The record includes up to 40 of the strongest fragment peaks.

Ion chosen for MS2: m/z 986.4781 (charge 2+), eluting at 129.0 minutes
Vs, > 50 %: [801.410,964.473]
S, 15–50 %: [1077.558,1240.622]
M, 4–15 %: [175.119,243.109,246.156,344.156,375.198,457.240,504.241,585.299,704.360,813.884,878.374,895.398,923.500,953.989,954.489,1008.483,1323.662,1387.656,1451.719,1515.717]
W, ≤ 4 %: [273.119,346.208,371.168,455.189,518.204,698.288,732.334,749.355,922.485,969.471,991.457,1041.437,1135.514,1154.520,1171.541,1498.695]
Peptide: ITNQQM[Oxidation]YLYPSIEEAR, probability 99%
Modified residues: oxidation on M6
Molecular formula: C86H134N22O29S
Precursor error: +0.4 ppm
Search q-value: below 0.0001
Source protein: Dynein heavy chain, cytoplasmic (Dhc64C, P37276)
Organism: Drosophila melanogaster
Order not fixed by the main ion series: I1-Q4, S11-I12
Assigned peaks: 175.119 is y1; 243.109 is int. NQ; 246.156 is y2; 344.156 is int. TNQ; 371.168 is int. NQQ; 375.198 is y3; 457.240 is b4; 504.241 is y4; 518.204 is int. NQQM[Oxidation]; 585.299 is b5; 704.360 is y6; 732.334 is b6; 749.355 is y12-H2O²⁺; 801.410 is y7; 813.884 is y13-NH3²⁺; 878.374 is b7-NH3; 895.398 is b7; 964.473 is y8; 991.457 is b8-NH3; 1008.483 is b8; 1077.558 is y9; 1154.520 is b9-NH3; 1171.541 is b9; 1240.622 is y10; 1323.662 is y11-CH4SO; 1387.656 is y11; 1451.719 is y12-CH4SO; 1498.695 is y12-NH3; 1515.717 is y12

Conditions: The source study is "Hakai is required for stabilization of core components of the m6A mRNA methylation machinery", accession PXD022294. The analysed material came from Drosophila melanogaster. Sample details: strain: S2R+; material: cells; genotype: control knockdown (lacZ dsRNA). The sample was digested using trypsin. Spectra were recorded on Q Exactive Plus using HCD fragmentation.